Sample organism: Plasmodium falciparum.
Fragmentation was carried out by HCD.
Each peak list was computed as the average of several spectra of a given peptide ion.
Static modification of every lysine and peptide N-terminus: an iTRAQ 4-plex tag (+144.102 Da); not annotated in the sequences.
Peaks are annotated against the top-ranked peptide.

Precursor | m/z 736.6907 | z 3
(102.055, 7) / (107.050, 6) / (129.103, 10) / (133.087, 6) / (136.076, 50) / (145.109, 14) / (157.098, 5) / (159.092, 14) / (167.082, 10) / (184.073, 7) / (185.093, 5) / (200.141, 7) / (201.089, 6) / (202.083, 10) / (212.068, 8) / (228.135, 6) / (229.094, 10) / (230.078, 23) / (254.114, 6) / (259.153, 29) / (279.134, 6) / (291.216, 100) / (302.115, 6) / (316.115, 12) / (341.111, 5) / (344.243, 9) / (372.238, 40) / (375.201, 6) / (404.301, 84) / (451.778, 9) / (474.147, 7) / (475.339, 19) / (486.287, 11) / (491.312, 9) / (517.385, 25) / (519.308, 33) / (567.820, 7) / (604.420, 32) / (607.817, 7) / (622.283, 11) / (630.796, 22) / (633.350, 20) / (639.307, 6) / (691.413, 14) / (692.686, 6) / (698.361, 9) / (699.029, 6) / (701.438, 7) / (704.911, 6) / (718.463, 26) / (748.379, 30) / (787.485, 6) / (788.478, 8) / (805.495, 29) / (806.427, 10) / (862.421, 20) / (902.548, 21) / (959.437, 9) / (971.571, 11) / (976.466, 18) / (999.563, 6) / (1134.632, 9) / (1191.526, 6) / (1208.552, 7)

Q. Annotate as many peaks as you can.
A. {"291.216": "y1 +K", "404.301": "y2 +L", "517.385": "y3 +L", "604.420": "y4 +S", "718.463": "y5 +N", "805.495": "y6 +S", "902.548": "y7 +P", "451.778": "y7²⁺", "259.153": "b1 +N", "372.238": "b2 +I", "519.308": "b3 +F", "633.350": "b4 +N", "748.379": "b5 +D", "862.421": "b6 +N", "976.466": "b7 +N", "701.438": "y5-NH3", "787.485": "y6-H2O", "971.571": "y8-H3PO4", "486.287": "y8-H3PO4²⁺", "1134.632": "y9-H3PO4", "567.820": "y9-H3PO4²⁺", "959.437": "b7-NH3", "1208.552": "b9-H3PO4", "344.243": "a2", "491.312": "a3", "157.098": "PS-CO internal", "167.082": "PS-H2O internal", "184.073": "SN-H2O internal", "185.093": "PS internal", "202.083": "SN internal", "229.094": "NN internal", "230.078": "ND internal", "375.201": "IFN internal", "136.076": "immonium Y", "145.109": "tag ion"}

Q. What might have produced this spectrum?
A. {"NIFNDNNYS[Phospho]PSNSLLK": "99%"}

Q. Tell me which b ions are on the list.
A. b1, b2, b3, b4, b5, b6 and b7.

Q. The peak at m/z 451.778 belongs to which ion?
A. Peak m/z 451.778 -> y7²⁺: the last 7 residues (PSNSLLK), charge 2+.

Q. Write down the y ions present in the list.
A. y1, y2, y3, y4, y5, y6 and y7.